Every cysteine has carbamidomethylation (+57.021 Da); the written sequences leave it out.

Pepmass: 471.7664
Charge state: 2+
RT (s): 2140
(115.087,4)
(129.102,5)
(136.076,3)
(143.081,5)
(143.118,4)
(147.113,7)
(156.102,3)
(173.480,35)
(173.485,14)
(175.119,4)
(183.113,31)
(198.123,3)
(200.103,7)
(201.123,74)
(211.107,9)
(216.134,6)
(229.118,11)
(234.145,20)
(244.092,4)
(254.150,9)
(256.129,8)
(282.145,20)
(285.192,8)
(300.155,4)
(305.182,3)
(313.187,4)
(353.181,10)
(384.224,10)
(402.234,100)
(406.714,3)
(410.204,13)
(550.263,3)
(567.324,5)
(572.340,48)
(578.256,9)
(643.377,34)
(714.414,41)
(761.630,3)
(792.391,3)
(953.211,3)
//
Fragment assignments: 402.234: y4, 201.123: a2, 572.340: y6, 714.414: y8, 643.377: y7, 234.145: y2, 282.145: b3-H2O, 410.204: b5-H2O, 229.118: b2, 384.224: y4-H2O, 353.181: b4-H2O, 211.107: b2-H2O, 256.129: PAS internal, 147.113: y1, 200.103: AAG internal, 216.134: y2-H2O, 143.081: AA internal, 129.102: y1-H2O, 300.155: b3, 313.187: y7-H2O++, 115.087: AA-CO internal, 305.182: y3
Best match: EVAAGIPASK
Confidence: 0.99
Alternative assignments: none
Elemental formula: C41H71N11O14
Cleavages seen: 7 of 9
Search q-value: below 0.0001
Protein match: palmitoyl-protein hydrolase (CHLRE_03g164350v5, A0A2K3DWL6)
Precursor neutral mass: 941.518 Da
Order taken from the database: E1-V2, G5-I6

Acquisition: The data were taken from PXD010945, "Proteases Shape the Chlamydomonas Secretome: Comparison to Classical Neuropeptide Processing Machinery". The sample comes from Chlamydomonas reinhardtii. Recorded for this sample: material: soluble secretome of mating gametes; extract: SDS-PAGE gel slice, tryptic digest. Proteolysis was carried out with trypsin. Acquisition: HCD on Orbitrap Fusion.